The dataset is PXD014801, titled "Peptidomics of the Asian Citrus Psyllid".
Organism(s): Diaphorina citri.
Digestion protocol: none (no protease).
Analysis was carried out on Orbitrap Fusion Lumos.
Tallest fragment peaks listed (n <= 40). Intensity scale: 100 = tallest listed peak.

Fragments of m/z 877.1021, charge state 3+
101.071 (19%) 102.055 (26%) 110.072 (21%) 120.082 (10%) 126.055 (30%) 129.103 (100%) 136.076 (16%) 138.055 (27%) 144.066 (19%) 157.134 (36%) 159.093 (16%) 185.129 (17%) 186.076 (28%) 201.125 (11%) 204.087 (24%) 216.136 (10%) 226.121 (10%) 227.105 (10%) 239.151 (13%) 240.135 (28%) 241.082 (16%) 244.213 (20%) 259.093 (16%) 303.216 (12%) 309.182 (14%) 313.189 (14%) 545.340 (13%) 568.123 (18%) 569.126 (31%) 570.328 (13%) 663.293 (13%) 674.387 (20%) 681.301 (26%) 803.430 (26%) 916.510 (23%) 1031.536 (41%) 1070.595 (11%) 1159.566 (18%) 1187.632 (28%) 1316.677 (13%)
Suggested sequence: AIQKELGGEEEEEGVDLEELERK
Reliability: 99%
Mods: none
Chemical formula: C110H181N29O45
Monoisotopic mass: 2628.2766 Da
Mass error: +3.0 ppm
Matched intensity: 47%
Bond coverage: 11 of 22
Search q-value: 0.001
Observed mass: 2628.284 Da
Annotated peaks: 101.071 (immonium Q), 102.055 (immonium E), 129.103 (y1-H2O), 157.134 (a2), 185.129 (b2), 303.216 (y2), 313.189 (b3), 545.340 (y4), 570.328 (b5), 674.387 (y5), 803.430 (y6), 916.510 (y7), 1031.536 (y8), 1187.632 (y10), 1316.677 (y11)